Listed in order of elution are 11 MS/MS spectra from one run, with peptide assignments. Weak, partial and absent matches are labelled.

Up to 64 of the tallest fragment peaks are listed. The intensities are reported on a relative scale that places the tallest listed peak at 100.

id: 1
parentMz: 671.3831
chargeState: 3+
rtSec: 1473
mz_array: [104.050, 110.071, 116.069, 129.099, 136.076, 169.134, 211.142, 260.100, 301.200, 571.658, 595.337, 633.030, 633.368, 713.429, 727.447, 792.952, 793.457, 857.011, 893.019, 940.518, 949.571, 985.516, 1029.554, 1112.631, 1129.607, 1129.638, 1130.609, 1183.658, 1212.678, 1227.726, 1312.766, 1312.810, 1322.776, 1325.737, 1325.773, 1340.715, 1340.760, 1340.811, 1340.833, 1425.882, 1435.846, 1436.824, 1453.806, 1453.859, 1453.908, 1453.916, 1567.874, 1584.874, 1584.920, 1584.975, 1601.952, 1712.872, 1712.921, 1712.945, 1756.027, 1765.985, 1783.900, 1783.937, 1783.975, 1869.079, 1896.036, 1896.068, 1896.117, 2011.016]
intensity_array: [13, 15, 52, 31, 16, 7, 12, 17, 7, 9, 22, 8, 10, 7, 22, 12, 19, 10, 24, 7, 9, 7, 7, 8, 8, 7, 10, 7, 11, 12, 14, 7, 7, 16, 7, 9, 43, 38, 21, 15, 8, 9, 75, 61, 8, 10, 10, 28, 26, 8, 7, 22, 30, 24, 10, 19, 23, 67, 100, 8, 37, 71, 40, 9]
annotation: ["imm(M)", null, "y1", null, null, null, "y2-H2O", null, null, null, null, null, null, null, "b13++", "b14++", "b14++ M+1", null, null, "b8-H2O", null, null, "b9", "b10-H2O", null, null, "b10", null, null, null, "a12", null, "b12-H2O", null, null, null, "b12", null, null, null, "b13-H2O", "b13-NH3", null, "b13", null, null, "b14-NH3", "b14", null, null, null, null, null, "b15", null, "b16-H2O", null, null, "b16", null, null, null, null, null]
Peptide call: KPVSKMRMATPLLMQALP [90%]

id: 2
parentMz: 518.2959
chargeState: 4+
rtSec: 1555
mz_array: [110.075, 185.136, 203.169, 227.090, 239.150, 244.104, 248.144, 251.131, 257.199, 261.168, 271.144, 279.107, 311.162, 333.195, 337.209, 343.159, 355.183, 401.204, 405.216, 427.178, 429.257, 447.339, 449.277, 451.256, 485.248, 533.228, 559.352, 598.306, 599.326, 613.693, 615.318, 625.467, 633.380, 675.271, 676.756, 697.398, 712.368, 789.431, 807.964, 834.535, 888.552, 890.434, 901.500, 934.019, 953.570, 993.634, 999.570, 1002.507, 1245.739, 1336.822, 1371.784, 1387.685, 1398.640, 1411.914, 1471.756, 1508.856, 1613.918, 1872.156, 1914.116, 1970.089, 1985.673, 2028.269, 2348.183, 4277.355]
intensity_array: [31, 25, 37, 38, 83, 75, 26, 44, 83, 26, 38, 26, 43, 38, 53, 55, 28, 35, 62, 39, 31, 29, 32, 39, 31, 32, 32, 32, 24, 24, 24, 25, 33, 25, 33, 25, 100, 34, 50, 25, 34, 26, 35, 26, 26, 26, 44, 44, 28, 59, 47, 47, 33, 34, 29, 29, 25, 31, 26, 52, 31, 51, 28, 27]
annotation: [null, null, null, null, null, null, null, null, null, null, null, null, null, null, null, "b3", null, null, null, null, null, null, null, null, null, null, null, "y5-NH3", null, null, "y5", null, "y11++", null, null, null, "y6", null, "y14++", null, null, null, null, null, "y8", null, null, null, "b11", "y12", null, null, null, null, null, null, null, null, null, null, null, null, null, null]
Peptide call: VNEIFMAIAKKLPKNEPQ [90%]

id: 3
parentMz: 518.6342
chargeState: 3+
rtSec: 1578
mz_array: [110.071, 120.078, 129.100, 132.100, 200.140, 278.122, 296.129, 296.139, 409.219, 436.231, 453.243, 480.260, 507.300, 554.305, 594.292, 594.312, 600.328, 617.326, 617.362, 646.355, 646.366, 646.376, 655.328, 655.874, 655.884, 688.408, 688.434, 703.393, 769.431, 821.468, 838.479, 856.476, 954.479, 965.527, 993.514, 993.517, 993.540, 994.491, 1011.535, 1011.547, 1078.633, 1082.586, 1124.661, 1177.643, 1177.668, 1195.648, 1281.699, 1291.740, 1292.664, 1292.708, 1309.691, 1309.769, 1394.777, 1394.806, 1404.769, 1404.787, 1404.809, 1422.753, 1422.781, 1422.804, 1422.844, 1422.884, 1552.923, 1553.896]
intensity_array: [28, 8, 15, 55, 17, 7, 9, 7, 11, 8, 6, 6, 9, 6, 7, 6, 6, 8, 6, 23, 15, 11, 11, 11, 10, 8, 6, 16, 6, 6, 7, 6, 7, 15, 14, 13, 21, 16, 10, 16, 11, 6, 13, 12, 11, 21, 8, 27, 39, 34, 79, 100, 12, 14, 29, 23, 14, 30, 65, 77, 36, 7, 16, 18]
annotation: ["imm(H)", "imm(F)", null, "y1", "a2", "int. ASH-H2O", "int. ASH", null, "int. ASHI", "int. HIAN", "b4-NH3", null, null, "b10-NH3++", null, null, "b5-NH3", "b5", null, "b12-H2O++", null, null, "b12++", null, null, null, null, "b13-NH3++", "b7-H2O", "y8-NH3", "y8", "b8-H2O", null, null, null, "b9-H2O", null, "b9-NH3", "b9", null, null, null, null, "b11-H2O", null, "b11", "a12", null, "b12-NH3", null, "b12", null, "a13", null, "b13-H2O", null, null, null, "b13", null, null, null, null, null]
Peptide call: QVKNFVASHIANIL [99%]

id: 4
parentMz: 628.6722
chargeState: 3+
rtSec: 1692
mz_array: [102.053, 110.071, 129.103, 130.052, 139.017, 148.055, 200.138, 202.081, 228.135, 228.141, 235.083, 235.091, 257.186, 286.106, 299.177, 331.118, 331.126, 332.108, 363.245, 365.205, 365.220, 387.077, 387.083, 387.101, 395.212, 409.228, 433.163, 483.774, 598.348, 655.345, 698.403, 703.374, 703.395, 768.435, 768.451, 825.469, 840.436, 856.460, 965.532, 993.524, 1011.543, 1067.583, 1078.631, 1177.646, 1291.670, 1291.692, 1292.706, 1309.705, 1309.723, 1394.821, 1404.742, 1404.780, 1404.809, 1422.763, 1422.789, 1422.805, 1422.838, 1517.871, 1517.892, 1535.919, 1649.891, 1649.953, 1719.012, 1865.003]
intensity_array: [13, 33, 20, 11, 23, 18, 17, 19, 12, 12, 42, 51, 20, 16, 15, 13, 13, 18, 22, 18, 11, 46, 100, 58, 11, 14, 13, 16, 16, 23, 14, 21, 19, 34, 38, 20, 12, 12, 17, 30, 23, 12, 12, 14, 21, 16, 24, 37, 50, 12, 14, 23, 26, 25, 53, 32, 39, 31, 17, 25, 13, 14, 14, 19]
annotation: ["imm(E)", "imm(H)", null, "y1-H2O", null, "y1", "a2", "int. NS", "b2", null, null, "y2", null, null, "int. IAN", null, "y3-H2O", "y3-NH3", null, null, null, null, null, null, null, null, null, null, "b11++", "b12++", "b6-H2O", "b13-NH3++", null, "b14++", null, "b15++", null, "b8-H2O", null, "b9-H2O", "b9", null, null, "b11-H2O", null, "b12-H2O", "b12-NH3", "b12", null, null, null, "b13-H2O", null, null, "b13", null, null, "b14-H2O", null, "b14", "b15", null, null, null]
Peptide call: QVKNFVASHIANILNSE [99%]

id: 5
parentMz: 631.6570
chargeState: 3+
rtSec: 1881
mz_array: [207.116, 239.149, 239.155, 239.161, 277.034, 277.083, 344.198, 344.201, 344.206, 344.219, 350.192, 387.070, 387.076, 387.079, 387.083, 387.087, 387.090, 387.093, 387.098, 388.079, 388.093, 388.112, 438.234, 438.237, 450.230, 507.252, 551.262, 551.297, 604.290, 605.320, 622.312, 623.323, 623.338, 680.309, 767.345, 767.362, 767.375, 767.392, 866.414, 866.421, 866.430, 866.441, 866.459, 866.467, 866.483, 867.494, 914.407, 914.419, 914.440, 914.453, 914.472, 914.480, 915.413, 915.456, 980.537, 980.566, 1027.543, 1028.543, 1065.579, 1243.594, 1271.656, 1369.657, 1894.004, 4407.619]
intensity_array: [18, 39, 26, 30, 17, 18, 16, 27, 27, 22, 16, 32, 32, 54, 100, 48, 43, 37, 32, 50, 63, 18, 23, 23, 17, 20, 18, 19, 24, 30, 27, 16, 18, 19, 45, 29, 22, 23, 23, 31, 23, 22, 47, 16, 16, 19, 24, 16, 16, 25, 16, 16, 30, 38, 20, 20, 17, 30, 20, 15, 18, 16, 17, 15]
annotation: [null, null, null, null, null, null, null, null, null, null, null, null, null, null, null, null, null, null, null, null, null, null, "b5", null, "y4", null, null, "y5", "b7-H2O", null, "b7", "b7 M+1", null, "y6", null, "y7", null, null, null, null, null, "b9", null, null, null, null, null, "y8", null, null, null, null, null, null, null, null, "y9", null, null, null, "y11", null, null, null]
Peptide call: APPTAPSPFLFSETTAMK [90%]

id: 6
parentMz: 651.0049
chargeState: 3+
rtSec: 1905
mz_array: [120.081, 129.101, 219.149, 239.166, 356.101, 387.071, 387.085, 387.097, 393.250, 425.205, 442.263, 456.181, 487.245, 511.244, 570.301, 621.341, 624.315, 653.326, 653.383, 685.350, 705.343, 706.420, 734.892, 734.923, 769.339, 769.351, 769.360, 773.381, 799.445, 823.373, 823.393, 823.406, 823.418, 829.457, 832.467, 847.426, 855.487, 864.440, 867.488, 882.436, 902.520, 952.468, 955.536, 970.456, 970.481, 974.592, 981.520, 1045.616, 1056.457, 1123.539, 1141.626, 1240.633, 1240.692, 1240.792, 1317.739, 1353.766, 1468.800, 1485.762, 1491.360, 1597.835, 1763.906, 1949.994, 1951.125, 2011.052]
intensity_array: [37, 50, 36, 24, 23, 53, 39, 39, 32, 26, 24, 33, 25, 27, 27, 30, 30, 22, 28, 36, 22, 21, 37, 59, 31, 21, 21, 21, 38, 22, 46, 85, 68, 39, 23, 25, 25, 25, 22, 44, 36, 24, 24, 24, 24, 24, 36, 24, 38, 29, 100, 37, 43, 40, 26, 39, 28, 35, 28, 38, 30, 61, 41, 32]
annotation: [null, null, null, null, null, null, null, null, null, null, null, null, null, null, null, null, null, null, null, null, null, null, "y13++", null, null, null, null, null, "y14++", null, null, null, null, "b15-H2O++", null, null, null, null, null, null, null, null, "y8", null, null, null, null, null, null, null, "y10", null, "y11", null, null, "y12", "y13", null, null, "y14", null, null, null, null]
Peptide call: [Gln->pyro-Glu]-QLEEDIVSVTHKAIEKE [65%]; else VFYLNKDTGEIYTTSVT [10%]; else something else [25%]
Another sequence also explains some of the peaks.

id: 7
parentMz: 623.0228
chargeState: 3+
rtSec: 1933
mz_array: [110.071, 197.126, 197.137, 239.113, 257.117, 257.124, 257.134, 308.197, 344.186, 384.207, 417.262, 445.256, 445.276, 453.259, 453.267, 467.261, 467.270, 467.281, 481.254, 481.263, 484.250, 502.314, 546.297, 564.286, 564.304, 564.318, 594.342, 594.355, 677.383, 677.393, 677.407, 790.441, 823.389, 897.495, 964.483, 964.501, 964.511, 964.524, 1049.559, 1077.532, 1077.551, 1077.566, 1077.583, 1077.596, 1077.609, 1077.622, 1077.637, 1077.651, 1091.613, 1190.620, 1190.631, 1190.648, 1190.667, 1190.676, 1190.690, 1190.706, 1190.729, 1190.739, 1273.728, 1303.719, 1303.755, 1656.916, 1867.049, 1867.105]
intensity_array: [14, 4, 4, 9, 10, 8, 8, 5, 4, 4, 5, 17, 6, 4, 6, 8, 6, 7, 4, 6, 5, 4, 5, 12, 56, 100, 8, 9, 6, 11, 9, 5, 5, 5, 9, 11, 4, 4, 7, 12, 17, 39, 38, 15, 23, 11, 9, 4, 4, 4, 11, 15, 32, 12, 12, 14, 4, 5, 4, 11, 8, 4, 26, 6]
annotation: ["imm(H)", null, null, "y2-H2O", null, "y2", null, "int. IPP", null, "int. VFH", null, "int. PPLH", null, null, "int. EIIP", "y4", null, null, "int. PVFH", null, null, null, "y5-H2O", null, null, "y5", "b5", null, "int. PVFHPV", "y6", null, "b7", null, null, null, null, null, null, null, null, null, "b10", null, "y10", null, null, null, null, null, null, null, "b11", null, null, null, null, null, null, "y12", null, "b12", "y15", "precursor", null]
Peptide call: LPVFHPVTGEIIPPLHT [99%]

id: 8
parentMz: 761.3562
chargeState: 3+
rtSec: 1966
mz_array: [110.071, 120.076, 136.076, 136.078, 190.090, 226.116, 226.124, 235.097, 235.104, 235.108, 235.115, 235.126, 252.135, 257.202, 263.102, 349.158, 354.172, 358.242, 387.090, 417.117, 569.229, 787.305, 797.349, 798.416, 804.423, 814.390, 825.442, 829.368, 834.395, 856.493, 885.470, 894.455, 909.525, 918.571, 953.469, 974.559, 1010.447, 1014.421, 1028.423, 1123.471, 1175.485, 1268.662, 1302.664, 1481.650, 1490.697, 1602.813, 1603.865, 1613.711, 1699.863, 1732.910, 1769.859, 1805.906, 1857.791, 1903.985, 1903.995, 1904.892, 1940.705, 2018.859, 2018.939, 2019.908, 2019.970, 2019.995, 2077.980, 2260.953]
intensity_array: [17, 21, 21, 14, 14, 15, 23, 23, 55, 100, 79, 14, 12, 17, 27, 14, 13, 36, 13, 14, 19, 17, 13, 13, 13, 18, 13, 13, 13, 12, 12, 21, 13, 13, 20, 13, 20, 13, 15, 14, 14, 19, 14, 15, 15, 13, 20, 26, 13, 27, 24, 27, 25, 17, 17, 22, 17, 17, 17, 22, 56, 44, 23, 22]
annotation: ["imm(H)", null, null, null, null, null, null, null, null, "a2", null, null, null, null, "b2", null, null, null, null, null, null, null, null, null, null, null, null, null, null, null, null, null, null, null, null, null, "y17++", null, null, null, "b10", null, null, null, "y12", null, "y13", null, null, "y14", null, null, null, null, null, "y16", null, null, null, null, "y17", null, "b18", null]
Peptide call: DFDGDEIFHVDMAKKETVW [90%]

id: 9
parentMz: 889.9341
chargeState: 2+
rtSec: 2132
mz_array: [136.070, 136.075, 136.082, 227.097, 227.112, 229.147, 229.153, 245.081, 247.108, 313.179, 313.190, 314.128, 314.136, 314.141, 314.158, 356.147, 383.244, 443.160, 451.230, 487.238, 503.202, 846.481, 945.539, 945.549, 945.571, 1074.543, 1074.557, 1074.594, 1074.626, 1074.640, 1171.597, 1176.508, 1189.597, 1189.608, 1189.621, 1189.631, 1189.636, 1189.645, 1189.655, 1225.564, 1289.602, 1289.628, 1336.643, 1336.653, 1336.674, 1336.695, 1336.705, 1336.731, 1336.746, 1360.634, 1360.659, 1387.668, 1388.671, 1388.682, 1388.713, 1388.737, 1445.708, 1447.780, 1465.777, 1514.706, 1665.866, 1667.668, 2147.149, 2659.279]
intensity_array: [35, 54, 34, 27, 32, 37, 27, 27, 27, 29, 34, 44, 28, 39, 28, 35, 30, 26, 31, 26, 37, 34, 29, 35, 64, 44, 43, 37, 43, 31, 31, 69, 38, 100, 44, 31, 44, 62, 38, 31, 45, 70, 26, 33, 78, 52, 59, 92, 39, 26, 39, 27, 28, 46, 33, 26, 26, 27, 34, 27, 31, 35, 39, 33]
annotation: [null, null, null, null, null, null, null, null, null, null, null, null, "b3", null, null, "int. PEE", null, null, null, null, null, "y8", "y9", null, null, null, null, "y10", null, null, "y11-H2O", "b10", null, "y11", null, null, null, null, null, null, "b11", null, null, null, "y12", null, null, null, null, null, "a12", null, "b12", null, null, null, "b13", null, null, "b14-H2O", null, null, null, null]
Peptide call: SPEEFDEVSRIVGSVE [99%]

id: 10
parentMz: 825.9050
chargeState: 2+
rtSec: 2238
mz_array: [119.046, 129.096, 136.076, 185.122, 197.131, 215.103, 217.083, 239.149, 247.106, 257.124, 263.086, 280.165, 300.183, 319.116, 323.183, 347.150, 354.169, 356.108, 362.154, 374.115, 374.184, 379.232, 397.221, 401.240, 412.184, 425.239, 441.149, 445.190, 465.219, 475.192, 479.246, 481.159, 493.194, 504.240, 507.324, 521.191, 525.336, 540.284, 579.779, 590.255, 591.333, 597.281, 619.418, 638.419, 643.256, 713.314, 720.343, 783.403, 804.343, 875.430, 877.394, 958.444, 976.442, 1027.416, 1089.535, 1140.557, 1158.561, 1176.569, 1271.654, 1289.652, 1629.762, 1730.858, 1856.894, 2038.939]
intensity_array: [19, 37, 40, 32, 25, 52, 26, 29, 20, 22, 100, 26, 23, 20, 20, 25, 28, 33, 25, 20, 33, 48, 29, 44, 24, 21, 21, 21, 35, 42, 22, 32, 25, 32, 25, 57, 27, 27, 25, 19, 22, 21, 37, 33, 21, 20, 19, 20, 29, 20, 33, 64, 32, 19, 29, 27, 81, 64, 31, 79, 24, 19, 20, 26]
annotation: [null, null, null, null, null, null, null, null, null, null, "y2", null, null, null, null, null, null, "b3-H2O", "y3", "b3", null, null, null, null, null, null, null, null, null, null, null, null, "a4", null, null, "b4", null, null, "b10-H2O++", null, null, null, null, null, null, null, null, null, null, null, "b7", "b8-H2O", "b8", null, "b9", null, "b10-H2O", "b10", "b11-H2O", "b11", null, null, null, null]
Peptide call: EEDFMKPVISIVDE [99%]

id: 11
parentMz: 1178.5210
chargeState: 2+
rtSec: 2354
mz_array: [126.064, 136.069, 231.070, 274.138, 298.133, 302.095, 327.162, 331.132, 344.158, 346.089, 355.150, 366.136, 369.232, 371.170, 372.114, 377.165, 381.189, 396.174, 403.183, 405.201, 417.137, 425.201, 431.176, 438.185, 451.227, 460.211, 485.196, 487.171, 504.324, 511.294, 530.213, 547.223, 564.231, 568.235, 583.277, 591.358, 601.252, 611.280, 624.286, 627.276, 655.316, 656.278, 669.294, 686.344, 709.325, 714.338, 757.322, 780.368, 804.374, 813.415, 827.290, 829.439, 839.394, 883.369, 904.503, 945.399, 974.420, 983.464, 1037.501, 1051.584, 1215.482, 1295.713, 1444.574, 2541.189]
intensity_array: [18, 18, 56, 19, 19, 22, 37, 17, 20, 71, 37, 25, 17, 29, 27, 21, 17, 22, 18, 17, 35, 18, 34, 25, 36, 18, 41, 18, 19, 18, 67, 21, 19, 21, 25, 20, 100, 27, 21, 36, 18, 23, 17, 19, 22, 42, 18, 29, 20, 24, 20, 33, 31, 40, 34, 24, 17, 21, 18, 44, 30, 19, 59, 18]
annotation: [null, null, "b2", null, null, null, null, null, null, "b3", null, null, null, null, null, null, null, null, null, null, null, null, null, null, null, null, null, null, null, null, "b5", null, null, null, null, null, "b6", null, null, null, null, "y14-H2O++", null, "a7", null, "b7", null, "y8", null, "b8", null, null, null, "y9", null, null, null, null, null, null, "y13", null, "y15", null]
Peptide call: DDDIAALVVDNGSGMCKAGFAGDD [90%]

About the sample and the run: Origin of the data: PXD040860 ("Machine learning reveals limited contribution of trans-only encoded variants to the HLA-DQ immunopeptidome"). Species: Homo sapiens. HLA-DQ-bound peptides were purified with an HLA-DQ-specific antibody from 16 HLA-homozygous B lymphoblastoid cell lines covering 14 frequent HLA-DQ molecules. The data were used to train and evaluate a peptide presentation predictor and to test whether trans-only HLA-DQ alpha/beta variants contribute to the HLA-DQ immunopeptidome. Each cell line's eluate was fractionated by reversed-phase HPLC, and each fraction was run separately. No protease step here; the peptides were measured undigested. Instrument | TripleTOF 5600.